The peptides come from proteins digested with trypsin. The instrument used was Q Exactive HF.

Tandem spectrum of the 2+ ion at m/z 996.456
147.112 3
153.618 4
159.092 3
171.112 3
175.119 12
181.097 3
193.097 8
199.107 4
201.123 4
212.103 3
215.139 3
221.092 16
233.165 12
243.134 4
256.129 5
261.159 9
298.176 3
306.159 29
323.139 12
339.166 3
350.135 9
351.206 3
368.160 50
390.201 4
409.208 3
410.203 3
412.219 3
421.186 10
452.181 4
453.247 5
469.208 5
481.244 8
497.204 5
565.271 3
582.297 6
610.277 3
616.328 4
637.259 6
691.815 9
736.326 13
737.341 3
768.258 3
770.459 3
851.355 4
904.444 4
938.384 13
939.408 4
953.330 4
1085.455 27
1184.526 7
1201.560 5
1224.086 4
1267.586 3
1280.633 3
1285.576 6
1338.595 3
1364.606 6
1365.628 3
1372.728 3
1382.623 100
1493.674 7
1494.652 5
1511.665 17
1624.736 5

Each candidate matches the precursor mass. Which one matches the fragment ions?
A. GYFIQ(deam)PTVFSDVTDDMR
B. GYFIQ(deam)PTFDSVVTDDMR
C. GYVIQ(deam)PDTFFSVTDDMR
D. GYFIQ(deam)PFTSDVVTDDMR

GYFIQ(deam)PTVFSDVTDDMR (A).

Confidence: 99%
Marked peaks: 1382.623 is y12 | 368.160 is b3 | 306.159 is y2 | 1085.455 is y9 | 1511.665 is y13 | 221.092 is b2 | 938.384 is y8 | 736.326 is y6 | 175.119 is y1 | 233.165 is internal FI-CO | 421.186 is y3 | 691.815 is y12^2+ | 350.135 is internal FSD | 261.159 is internal FI | 193.097 is a2 | 481.244 is b4 | 1184.526 is y10 | 1364.606 is y12-H2O | 1285.576 is y11 | 637.259 is y5 | 1624.736 is y14 | 453.247 is a4 | 1494.652 is y13-NH3 | 390.201 is internal FIQ(deam) | 199.107 is internal PT | 851.355 is y7 | 243.134 is internal IQ(deam) | 201.123 is internal TV | 171.112 is internal PT-CO | 215.139 is internal IQ(deam)-CO | 181.097 is internal PT-H2O | 298.176 is internal PTV